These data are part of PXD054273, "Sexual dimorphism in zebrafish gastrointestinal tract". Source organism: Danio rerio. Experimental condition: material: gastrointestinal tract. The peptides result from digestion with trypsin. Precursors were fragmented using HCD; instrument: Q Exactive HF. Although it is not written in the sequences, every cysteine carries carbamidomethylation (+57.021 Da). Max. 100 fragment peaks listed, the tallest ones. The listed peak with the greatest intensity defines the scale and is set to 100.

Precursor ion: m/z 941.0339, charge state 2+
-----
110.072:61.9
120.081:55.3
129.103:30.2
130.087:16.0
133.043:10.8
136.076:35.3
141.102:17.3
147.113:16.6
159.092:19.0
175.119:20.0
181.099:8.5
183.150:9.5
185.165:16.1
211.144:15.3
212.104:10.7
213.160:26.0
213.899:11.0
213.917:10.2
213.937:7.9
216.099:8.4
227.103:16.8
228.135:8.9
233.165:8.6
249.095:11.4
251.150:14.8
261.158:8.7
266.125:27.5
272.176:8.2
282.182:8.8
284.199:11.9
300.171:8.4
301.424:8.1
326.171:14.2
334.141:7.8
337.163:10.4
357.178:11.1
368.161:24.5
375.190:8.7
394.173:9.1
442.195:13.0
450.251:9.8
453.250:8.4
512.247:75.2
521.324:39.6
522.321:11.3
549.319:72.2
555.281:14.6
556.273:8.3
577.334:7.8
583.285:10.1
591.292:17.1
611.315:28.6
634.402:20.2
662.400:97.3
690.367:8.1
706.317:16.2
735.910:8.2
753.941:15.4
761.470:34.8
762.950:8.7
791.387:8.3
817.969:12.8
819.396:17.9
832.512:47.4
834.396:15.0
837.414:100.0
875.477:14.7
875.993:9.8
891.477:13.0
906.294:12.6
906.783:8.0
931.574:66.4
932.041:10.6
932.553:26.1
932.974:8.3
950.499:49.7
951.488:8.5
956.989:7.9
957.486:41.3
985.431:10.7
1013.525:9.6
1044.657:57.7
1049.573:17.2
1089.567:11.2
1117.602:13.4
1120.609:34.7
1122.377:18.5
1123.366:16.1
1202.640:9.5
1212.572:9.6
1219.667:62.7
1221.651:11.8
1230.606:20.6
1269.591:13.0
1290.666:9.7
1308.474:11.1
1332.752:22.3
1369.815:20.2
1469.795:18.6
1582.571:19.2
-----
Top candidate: VLAQHIVAVLPEVHQDL - firm
Elemental formula: C86H141N23O24
Calculated mass: 1880.0520 Da
Neutral mass: 1880.053 Da
Termini: one end was not made by the enzyme
Order not fixed by the main ion series: V1-L2, P11-E12
Peaks accounted for:
* 375.190 = y3
* 512.247 = y4
* 611.315 = y5
* 837.414 = y7
* 950.499 = y8
* 1049.573 = y9
* 1120.609 = y10
* 1219.667 = y11
* 1332.752 = y12
* 1469.795 = y13
* 213.160 = b2
* 284.199 = b3
* 549.319 = b5
* 662.400 = b6
* 761.470 = b7
* 832.512 = b8
* 931.574 = b9
* 1044.657 = b10
* 1369.815 = b13
* 753.941 = b14 2+
* 817.969 = b15 2+
* 875.477 = b16 2+
* 357.178 = y3-H2O
* 819.396 = y7-H2O
* 1202.640 = y11-NH3
* 185.165 = a2
* 521.324 = a5
* 634.402 = a6
* 932.041 = p-H2O 2+
* 183.150 = int. LP-CO
* 211.144 = int. LP
* 227.103 = int. PE
* 251.150 = int. HI
* 266.125 = int. QH
* 326.171 = int. PEV
* 337.163 = int. AQH
* 591.292 = int. PEVHQ
* 706.317 = int. PEVHQD
* 110.072 = Imm-H